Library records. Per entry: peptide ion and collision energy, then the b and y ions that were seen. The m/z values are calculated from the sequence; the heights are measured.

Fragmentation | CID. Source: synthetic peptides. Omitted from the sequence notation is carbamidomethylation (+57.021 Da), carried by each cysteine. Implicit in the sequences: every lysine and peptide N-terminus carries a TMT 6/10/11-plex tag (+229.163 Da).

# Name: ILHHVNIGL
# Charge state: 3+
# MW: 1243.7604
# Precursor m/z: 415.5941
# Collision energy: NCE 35
 ProductMz    rel_int assignment
    132.10          5         y1
    189.12          7         y2
    302.21          2         y3
    343.25          6         b1
    365.73          7       b4++
    472.29         12       b6++
    515.32          2         y5
    528.83         35       b7++
    557.34        100       b8++

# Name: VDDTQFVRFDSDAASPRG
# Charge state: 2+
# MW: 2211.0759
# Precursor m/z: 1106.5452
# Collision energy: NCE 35
 ProductMz    rel_int assignment
    329.19          4         y3
    416.23          2         y4
    444.27         12         b2
    487.26          2         y5
    558.30        100         y6
    559.29         53         b3
    660.34          3         b4
    673.33          3         y7
    726.87          2      b10++
    760.36         74         y8
    770.39          1      b11++
    776.88          1      y14++
    788.40          3         b5
    827.40         99      y15++
    863.42          5      b13++
    875.39          7         y9
    884.92         66      y16++
    898.94          2      b14++
    935.47          8         b6
    942.45          8      b15++
    990.98          3      b16++
   1022.45         10        y10
   1034.54          6         b7
   1069.03         17      b17++
   1190.64          2         b8
   1277.62          1        y12
   1337.71          2         b9
   1452.73         47        b10
   1539.76          2        b11
   1552.75          1        y14
   1653.80         10        y15
   1654.79         54        b12
   1725.83          1        b13
   1768.82          3        y16
   1796.87          1        b14